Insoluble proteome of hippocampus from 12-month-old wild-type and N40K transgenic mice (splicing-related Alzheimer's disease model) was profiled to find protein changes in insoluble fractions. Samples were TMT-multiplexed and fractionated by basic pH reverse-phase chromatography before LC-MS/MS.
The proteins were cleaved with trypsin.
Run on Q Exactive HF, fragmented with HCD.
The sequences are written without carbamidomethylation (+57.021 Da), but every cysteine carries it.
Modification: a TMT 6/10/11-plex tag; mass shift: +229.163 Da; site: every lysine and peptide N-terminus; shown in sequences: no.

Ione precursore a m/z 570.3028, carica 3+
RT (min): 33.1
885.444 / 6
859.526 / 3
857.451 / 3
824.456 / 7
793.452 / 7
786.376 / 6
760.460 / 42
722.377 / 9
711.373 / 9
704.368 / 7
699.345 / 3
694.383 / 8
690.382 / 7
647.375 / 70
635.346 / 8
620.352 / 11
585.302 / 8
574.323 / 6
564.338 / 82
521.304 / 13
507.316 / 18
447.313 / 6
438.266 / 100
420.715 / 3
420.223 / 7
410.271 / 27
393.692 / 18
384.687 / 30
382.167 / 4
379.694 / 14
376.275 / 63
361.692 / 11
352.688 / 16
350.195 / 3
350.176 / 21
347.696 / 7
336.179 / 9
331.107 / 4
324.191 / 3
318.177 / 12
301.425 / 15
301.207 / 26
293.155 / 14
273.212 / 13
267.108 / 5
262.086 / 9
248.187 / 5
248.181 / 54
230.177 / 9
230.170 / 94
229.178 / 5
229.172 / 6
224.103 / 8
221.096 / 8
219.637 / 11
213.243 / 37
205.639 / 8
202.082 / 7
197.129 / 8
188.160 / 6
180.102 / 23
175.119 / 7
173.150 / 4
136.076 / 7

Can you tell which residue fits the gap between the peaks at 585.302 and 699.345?
The interval measures 114.043 and matches asparagine (N), residue mass 114.043.

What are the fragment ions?
376.275 = y1, 507.316 = y2, 564.338 = y3, 711.373 = y4, 824.456 = y5, 301.207 = b1, 438.266 = b2, 219.637 = b2^2, 585.302 = b3, 293.155 = b3^2, 699.345 = b4, 350.176 = b4^2, 786.376 = b5, 393.692 = b5^2, 885.444 = b6, 647.375 = y4-CH4SO, 760.460 = y5-CH4SO, 859.526 = y6-CH4SO, 521.304 = b3-CH4SO, 635.346 = b4-CH4SO, 722.377 = b5-CH4SO, 384.687 = b5-H2O^2, 273.212 = a1, 410.271 = a2, 857.451 = a6, 202.082 = internal-NS, 262.086 = internal-M[Oxidation]N, 230.170 = whole tag

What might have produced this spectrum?
AHM[Oxidation]NSVLM[Oxidation]GMK 99%

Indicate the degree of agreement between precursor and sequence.
The calculated value is m/z 570.3031, and the resulting error is -0.6 ppm.

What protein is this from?
Charged multivesicular body protein 3 (Chmp3, Q9CQ10), residues 82 to 92.

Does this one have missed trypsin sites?
Zero missed sites.

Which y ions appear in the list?
y1, y2, y3, y4 and y5.